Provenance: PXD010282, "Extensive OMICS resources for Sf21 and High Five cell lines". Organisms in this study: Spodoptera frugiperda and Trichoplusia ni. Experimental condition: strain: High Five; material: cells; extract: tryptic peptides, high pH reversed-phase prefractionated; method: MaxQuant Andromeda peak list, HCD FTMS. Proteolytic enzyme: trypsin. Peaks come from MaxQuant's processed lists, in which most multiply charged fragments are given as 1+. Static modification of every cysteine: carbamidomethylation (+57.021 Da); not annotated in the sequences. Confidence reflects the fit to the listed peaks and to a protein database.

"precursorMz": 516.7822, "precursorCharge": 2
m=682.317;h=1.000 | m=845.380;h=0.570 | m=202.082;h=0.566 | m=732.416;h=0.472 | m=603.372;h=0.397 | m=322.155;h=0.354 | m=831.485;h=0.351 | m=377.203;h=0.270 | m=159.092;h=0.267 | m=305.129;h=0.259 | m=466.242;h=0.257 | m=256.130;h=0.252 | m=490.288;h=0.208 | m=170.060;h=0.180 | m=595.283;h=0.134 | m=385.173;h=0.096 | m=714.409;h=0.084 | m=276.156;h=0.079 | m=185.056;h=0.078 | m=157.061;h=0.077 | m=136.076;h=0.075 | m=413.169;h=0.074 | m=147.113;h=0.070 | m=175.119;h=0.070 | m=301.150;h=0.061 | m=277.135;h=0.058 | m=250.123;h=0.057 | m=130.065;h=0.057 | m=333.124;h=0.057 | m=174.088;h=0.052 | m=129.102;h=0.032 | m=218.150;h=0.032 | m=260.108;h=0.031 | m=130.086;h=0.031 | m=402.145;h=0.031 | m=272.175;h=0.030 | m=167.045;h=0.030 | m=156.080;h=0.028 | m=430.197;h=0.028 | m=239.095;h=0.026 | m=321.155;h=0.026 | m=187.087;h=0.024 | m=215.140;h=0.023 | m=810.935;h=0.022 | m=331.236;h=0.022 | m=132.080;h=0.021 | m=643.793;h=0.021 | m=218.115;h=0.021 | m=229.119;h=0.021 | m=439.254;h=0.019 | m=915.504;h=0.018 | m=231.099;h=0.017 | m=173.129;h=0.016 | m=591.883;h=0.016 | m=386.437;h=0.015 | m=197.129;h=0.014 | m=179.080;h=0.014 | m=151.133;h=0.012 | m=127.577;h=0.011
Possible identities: {"SNVEIITEK": "very strong"}
Chemical formula: C44H77N11O17 | Precursor error: -0.0 ppm | Share of listed intensity explained: 39% | Bonds covered: 7 of 8 | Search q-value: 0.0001 | Organism: Trichoplusia ni
Assignments:
m=682.317;h=1.000 ? | m=845.380;h=0.570 ? | m=202.082;h=0.566 b2 | m=732.416;h=0.472 y6 | m=603.372;h=0.397 y5 | m=322.155;h=0.354 ? | m=831.485;h=0.351 y7 | m=377.203;h=0.270 y3 | m=159.092;h=0.267 ? | m=305.129;h=0.259 ? | m=466.242;h=0.257 ? | m=256.130;h=0.252 ? | m=490.288;h=0.208 y4 | m=170.060;h=0.180 ? | m=595.283;h=0.134 ? | m=385.173;h=0.096 ? | m=714.409;h=0.084 y6-H2O | m=276.156;h=0.079 y2 | m=185.056;h=0.078 b2-NH3 | m=157.061;h=0.077 ? | m=136.076;h=0.075 ? | m=413.169;h=0.074 b4-NH3 | m=147.113;h=0.070 y1 | m=175.119;h=0.070 ? | m=301.150;h=0.061 b3 | m=277.135;h=0.058 ? | m=250.123;h=0.057 ? | m=130.065;h=0.057 ? | m=333.124;h=0.057 ? | m=174.088;h=0.052 a2 | m=129.102;h=0.032 y1-H2O | m=218.150;h=0.032 ? | m=260.108;h=0.031 ? | m=130.086;h=0.031 y1-NH3 | m=402.145;h=0.031 ? | m=272.175;h=0.030 ? | m=167.045;h=0.030 ? | m=156.080;h=0.028 ? | m=430.197;h=0.028 b4 | m=239.095;h=0.026 ? | m=321.155;h=0.026 ? | m=187.087;h=0.024 ? | m=215.140;h=0.023 ? | m=810.935;h=0.022 ? | m=331.236;h=0.022 ? | m=132.080;h=0.021 ? | m=643.793;h=0.021 ? | m=218.115;h=0.021 ? | m=229.119;h=0.021 ? | m=439.254;h=0.019 ? | m=915.504;h=0.018 ? | m=231.099;h=0.017 ? | m=173.129;h=0.016 ? | m=591.883;h=0.016 ? | m=386.437;h=0.015 ? | m=197.129;h=0.014 ? | m=179.080;h=0.014 ? | m=151.133;h=0.012 ? | m=127.577;h=0.011 ?